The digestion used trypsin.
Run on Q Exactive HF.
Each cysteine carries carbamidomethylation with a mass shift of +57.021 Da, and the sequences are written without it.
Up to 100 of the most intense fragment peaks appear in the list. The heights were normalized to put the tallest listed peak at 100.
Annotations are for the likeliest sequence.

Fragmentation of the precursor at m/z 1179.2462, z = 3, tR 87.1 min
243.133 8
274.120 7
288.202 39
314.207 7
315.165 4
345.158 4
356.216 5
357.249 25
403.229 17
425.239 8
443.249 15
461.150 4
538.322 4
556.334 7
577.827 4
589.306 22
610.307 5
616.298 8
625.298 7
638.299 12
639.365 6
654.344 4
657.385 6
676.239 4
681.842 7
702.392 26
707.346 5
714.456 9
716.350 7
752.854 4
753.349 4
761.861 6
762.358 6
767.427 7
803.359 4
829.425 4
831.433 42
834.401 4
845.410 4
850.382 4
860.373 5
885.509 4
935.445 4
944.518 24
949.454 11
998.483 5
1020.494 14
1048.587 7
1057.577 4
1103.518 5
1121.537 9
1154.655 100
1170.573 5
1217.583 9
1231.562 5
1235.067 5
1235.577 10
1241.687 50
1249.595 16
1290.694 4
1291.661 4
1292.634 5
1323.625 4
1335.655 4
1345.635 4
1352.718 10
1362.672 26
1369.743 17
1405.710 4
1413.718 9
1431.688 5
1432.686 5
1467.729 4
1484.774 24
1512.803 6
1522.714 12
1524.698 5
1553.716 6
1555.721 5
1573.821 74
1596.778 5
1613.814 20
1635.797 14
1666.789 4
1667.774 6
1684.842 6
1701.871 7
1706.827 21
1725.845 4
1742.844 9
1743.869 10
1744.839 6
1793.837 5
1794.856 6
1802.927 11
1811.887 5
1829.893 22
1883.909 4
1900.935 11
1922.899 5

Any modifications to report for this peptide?
No modification to report.

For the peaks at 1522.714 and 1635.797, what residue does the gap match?
The step is 113.083; leucine or isoleucine (L/I) has residue mass 113.084 and matches it.

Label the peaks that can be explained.
243.133,internal-IE
274.120,internal-LC
288.202,y2
315.165,b3
345.158,internal-CLA
356.216,internal-IIE
403.229,y3
461.150,internal-SEED
577.827,y9++
589.306,y4
610.307,a5
616.298,b11-H2O++
625.298,b11++
638.299,b5
681.842,b12++
702.392,y5
752.854,b13-H2O++
753.349,b13-NH3++
761.861,b13++
762.358,b13++ M+1
831.433,y6
845.410,b15-NH3++
850.382,b7
944.518,y7
949.454,b8
1020.494,b9
1103.518,b10-H2O
1121.537,b10
1154.655,y9
1241.687,y10
1249.595,b11
1345.635,b12-NH3
1352.718,y11-NH3
1362.672,b12
1369.743,y11
1467.729,y12-NH3
1484.774,y12
1522.714,b13
1596.778,y13-NH3
1613.814,y13
1635.797,b14
1666.789,y28-NH3++
1706.827,b15
1725.845,y14-NH3
1742.844,y14
1811.887,y15-H2O
1829.893,y15
1883.909,y16-NH3
1900.935,y16
1922.899,b17

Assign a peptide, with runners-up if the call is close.
SVQWHPDVATQLCLASEEDQSPIIELWDLR
How sure: 0.99
Not ruled out: none close

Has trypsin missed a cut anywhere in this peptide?
Zero missed sites.

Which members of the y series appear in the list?
y2, y3, y4, y5, y6, y7, y9, y10, y11, y12, y13, y14, y15 and y16.

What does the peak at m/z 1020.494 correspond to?
The ion at m/z 1020.494 is b9, corresponding to the first 9 residues (SVQWHPDVA), charge 1+.

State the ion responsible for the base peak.
The peak at m/z 1154.655 is assigned to y9, which represents the last 9 residues (PIIELWDLR), charge 1+.